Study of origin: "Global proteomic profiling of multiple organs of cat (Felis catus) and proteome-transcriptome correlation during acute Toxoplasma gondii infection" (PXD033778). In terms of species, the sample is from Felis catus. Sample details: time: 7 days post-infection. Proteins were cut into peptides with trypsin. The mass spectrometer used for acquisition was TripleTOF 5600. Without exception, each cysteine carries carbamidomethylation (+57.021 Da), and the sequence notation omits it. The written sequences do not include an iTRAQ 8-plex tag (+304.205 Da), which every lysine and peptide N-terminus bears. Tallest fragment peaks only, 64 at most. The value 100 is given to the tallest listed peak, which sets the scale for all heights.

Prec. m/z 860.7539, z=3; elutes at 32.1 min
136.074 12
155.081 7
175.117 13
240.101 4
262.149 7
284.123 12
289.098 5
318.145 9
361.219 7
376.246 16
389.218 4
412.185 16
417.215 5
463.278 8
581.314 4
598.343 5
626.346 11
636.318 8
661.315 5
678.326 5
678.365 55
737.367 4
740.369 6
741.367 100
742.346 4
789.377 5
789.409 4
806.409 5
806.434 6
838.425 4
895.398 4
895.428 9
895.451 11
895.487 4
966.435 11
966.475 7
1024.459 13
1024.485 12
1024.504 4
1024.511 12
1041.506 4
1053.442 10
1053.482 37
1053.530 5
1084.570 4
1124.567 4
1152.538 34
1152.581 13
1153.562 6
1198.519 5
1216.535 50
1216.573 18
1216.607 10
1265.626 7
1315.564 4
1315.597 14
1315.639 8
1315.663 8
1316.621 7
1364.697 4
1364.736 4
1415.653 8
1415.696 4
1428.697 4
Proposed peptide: ASYDPGEQIVYSCQPGYVSR (near certain, 99%)
Modifications: only the fixed ones; Monoisotopic mass: 2579.2269 Da; Precursor mass error: +5.0 ppm; Cleavages seen: 18 of 19; Species: Felis catus
Annotated peaks:
ion	m/z
y1	175.12
y2	262.15
y3	361.22
y5	581.31
y6	678.37
y7	806.41
y8	966.44
y9	1053.48
y10	1216.54
y11	1315.60
y12	1428.70
b1	376.25
b2	463.28
b3	626.35
b4	741.37
b5	838.43
b6	895.45
b7	1024.49
b8	1152.54
b9	1265.63
b10	1364.70
y7-NH3	789.38
y10-H2O	1198.52
a3	598.34
int. PG	155.08
int. PGE	284.12
int. PGY	318.15
imm. Y	136.07